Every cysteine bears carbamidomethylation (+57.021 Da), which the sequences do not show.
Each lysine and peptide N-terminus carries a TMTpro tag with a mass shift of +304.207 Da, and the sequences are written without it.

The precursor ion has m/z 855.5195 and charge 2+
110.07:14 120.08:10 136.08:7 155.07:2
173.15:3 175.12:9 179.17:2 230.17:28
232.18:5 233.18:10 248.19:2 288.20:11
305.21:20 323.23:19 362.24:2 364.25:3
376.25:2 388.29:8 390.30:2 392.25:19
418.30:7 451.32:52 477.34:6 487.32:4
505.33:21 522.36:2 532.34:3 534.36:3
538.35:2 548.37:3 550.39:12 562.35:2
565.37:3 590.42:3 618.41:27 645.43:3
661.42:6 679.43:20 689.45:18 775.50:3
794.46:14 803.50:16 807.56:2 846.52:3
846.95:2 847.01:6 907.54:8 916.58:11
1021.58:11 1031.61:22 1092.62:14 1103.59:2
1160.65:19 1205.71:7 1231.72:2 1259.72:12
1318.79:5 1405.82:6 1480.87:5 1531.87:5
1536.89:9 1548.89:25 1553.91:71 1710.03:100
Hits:
1. SLLANLDEVK (confident, 99%)
Theoretical neutral mass: 1709.0220 Da | Error: +1.4 ppm | Explained intensity: 62% | Cleavages seen: 9 of 9 | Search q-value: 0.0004 | From protein: Programmed cell death 6-interacting protein-like (LOC103061131, A0A9F2WI52) | Protein positions: 102-111 | Species: Python bivittatus | Order taken from the database: none
Annotation:
110.07:14 [n/a] 120.08:10 [n/a] 136.08:7 [n/a] 155.07:2 [n/a]
173.15:3 [n/a] 175.12:9 [n/a] 179.17:2 [n/a] 230.17:28 [n/a]
232.18:5 [n/a] 233.18:10 [n/a] 248.19:2 [n/a] 288.20:11 [n/a]
305.21:20 [whole tag] 323.23:19 [n/a] 362.24:2 [n/a] 364.25:3 [a1]
376.25:2 [n/a] 388.29:8 [n/a] 390.30:2 [n/a] 392.25:19 [b1]
418.30:7 [n/a] 451.32:52 [y1] 477.34:6 [a2] 487.32:4 [b2-H2O]
505.33:21 [b2] 522.36:2 [n/a] 532.34:3 [n/a] 534.36:3 [n/a]
538.35:2 [n/a] 548.37:3 [n/a] 550.39:12 [y2] 562.35:2 [n/a]
565.37:3 [n/a] 590.42:3 [a3] 618.41:27 [b3] 645.43:3 [n/a]
661.42:6 [y3-H2O] 679.43:20 [y3] 689.45:18 [b4] 775.50:3 [a5]
794.46:14 [y4] 803.50:16 [b5] 807.56:2 [n/a] 846.52:3 [precursor-H2O^2]
846.95:2 [n/a] 847.01:6 [precursor-NH3^2] 907.54:8 [y5] 916.58:11 [b6]
1021.58:11 [y6] 1031.61:22 [b7] 1092.62:14 [y7] 1103.59:2 [n/a]
1160.65:19 [b8] 1205.71:7 [y8] 1231.72:2 [a9] 1259.72:12 [b9]
1318.79:5 [y9] 1405.82:6 [n/a] 1480.87:5 [n/a] 1531.87:5 [n/a]
1536.89:9 [n/a] 1548.89:25 [n/a] 1553.91:71 [n/a] 1710.03:100 [precursor]

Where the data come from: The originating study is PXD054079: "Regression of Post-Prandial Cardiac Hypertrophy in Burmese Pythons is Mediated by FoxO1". The specimen is from Python bivittatus. Sample details: material: heart ventricle tissue; mixed: pooled feeding timepoints (TMT multiplex). Proteolysis was carried out with trypsin. Instrument | Q Exactive HF-X. Multiply charged fragments may be listed at their singly charged m/z, since the data were charge-deconvoluted.